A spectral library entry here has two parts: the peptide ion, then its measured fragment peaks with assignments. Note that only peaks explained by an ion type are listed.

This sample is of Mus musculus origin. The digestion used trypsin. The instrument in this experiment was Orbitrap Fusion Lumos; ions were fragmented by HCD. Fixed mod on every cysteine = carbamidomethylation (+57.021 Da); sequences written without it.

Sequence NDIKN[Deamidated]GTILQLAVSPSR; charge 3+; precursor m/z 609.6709
175.118 276 y1
230.076 171 b2
343.161 129 b3
359.203 164 y3
446.235 416 y4
545.303 776 y5
616.342 999 y6
729.425 605 y7
744.357 143 b7
839.432 145 b8-18
970.524 218 b9
1098.575 157 b10
Reliability: 90%

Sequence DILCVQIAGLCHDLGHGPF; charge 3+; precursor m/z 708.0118
120.080 152 immonium F
201.123 999 a2
229.117 690 b2
263.139 223 y2
320.160 181 y3
342.204 143 b3
388.165 232 internal-CVQ
501.247 128 internal-LCVQ
640.796 145 y12(2+)
641.299 166 y12(2+) iso1
697.340 140 y13(2+)
752.363 141 y14-18(2+)
752.858 221 y14-17(2+)
761.373 158 y14(2+)
810.901 292 y15(2+)
947.460 147 y17(2+)
1039.446 134 y9
1209.548 280 y11
1280.589 274 y12
Reliability: 99%